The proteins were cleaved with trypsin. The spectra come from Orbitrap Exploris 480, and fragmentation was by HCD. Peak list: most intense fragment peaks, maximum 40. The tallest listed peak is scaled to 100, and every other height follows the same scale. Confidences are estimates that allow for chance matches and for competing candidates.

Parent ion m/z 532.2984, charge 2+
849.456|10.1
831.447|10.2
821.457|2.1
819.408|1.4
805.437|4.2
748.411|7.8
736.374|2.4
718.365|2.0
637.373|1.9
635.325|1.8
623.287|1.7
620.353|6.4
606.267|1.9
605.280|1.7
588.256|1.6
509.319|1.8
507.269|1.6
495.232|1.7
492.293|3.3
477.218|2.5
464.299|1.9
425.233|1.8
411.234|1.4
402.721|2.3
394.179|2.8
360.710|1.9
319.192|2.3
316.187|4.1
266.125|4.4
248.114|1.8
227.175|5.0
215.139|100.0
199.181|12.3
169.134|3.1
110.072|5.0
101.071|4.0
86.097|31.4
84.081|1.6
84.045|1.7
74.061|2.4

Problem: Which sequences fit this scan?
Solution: ILQHQQTPV
Est. probability: 0.99
Not ruled out: n/a

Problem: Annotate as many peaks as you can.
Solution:
- immonium T, 74.061
- immonium Q-17, 84.045
- immonium L/I, 86.097
- immonium Q, 101.071
- immonium H, 110.072
- a(2), 199.181
- y(2), 215.139
- b(2), 227.175
- int. QH, 266.125
- y(3), 316.187
- b(7)^2+, 425.233
- a(4), 464.299
- b(4), 492.293
- int. HQQT, 495.232
- int. LQHQ, 507.269
- b(5), 620.353
- b(6), 748.411
- y(7)-18, 819.408
- b(7)-18, 831.447
- b(7), 849.456

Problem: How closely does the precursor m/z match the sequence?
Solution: The calculated m/z is 532.2984, so the error is +0.1 ppm.

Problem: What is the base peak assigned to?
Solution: Ion y(2) is the peak at m/z 215.139: the last 2 residues (PV), charge 1+.